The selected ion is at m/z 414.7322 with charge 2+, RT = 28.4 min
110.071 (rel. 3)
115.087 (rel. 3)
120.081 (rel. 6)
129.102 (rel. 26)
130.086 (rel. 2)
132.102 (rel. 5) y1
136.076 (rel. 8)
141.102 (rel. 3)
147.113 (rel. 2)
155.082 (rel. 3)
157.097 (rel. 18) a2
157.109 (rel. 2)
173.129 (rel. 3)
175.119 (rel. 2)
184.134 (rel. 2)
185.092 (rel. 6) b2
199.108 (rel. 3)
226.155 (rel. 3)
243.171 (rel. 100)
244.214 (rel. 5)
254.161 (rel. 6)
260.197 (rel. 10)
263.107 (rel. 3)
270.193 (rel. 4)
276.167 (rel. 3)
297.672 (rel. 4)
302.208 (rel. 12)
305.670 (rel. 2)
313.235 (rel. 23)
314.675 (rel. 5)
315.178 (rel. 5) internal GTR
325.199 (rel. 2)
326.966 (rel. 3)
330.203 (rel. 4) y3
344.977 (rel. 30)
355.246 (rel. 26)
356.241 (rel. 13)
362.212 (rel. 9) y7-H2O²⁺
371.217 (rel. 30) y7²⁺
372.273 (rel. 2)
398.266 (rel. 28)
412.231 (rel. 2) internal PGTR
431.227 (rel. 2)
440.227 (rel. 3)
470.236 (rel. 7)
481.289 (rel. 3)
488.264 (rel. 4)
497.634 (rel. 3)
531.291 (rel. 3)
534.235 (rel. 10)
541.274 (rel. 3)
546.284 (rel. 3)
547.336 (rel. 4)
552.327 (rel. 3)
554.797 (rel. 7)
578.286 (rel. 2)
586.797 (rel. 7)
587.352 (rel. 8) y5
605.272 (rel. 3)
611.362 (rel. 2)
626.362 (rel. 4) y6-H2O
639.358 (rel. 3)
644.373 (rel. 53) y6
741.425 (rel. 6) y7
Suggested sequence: SPGTRPTL - 98%
Chemical formula: C35H61N11O12; Theoretical neutral mass: 827.4501 Da; Mass error: -0.3 ppm; Share of listed intensity explained: 26%; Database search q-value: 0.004; From protein: Rho guanine nucleotide exchange factor 17 (ARHGEF17, Q96PE2); Residues: 527-534; Neutral mass: 827.450 Da

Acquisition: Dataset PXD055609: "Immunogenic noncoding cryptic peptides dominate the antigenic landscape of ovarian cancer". The sample originates from Homo sapiens. Experimental condition: clinical group: metastatic ovarian cancer; extract: HLA class I immunopeptidome. These peptides were analyzed without prior protease digestion. The peptide ions were fragmented by HCD; the mass spectrometer was Orbitrap Eclipse.